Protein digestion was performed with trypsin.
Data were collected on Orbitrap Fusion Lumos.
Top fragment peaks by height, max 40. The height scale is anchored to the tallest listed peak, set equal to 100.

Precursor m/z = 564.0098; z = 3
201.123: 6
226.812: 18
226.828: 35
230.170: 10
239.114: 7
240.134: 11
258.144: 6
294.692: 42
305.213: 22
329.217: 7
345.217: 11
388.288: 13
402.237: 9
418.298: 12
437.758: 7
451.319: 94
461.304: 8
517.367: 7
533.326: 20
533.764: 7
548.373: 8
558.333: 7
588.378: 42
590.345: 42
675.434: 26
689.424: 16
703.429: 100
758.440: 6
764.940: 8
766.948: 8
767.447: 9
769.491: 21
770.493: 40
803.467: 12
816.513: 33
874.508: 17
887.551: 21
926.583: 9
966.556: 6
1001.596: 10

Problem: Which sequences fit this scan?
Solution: [TMTpro]-LN[Deamidated]GLIANTHK[TMTpro]
Probability: 0.99

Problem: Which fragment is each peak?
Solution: 239.114 TH internal | 294.692 y2++ | 305.213 cleaved tag | 345.217 y3++ | 402.237 y4++ | 418.298 b1 | 437.758 y5++ | 451.319 y1 | 533.326 b2 | 558.333 p-NH3+++ | 588.378 y2 | 590.345 b3 | 675.434 a4 | 689.424 y3 | 703.429 b4 | 803.467 y4 | 816.513 b5 | 874.508 y5 | 887.551 b6 | 1001.596 b7

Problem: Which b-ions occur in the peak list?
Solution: b1, b2, b3, b4, b5, b6 and b7.